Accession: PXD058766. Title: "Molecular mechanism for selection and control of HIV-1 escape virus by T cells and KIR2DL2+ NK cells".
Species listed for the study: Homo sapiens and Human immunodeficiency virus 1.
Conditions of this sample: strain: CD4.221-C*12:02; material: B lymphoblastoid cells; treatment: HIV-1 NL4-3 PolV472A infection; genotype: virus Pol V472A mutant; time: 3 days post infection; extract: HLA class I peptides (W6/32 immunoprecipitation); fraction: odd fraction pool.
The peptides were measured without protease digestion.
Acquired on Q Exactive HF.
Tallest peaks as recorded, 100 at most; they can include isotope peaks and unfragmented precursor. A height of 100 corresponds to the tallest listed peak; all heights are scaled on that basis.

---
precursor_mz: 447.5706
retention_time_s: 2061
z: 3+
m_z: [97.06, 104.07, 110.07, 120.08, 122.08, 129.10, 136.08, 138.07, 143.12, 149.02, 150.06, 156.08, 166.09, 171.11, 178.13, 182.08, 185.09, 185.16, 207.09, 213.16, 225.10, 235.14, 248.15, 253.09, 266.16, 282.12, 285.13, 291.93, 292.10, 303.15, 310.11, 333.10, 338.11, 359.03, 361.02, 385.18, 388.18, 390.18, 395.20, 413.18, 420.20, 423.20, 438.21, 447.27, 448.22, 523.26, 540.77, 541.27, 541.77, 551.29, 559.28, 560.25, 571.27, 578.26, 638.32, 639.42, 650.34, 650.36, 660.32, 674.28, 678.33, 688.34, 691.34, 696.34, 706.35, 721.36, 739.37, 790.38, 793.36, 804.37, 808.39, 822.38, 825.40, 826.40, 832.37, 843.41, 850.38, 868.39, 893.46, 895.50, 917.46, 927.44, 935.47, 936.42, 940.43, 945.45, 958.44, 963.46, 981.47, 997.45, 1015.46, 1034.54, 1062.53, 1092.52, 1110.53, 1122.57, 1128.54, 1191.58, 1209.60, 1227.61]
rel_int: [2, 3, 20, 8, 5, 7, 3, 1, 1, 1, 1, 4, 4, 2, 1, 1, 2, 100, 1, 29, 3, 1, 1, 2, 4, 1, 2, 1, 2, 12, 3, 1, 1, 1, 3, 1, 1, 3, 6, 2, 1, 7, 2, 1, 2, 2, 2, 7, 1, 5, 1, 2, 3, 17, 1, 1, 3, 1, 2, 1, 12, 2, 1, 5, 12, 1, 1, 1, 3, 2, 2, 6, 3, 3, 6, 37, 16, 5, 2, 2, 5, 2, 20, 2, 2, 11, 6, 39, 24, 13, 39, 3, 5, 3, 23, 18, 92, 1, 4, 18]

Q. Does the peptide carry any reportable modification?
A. No, none to report.

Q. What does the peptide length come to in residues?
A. The peptide is 12 residues long.

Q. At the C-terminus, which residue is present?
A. Phenylalanine, written F.

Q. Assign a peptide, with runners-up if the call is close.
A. LVIGDHKSTSHF
Estimated confidence: near certain
Alternatives: none

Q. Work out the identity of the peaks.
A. 110.07 (imm H), 120.08 (imm F), 143.12 (int IG-CO), 166.09 (y1), 171.11 (int IG), 185.16 (a2), 207.09 (int SH-H2O), 213.16 (b2), 225.10 (int SH), 253.09 (int DH), 266.16 (int HK), 285.13 (y2-H2O), 303.15 (y2), 310.11 (int GDH), 390.18 (y3), 413.18 (int STSH), 423.20 (int IGDH), 438.21 (int GDHK), 560.25 (y5-H2O), 578.26 (y5), 688.34 (y6-H2O), 706.35 (y6), 825.40 (y7-H2O), 826.40 (y7-H2O M+1), 843.41 (y7), 940.43 (y8-H2O), 958.44 (y8), 997.45 (y9-H2O), 1015.46 (y9), 1110.53 (y10-H2O), 1128.54 (y10), 1209.60 (y11-H2O), 1227.61 (y11)